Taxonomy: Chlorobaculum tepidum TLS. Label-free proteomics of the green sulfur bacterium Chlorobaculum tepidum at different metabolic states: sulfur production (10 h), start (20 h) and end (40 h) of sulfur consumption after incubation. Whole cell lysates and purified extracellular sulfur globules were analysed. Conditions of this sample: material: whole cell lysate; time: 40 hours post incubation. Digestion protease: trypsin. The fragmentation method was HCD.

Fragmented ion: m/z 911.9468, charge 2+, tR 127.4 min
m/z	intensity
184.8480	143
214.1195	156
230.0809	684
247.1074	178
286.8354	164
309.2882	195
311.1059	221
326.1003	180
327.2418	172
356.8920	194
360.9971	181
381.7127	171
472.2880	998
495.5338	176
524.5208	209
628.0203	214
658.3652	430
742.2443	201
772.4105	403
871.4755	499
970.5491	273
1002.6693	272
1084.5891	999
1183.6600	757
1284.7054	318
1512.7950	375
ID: YM[Oxidation]NNTVNVVNWPLSR (very high, 99%)
Mods: oxidation on M2
Chemical formula: C80H123N23O24S
Monoisotopic mass: 1821.8832 Da
Precursor error: -2.3 ppm
Intensity explained: 64%
Backbone bonds with an ion: 9 of 14
Stretches of unproven order: Y1-M2, P12-R15
Matched peaks:
ion	m/z
y4	472.2880
y5	658.3652
y6	772.4105
y7	871.4755
y8	970.5491
y9	1084.5891
y10	1183.6600
y11	1284.7054
y13	1512.7950
b2	311.1059
b2-64	247.1074
internal VN	214.1195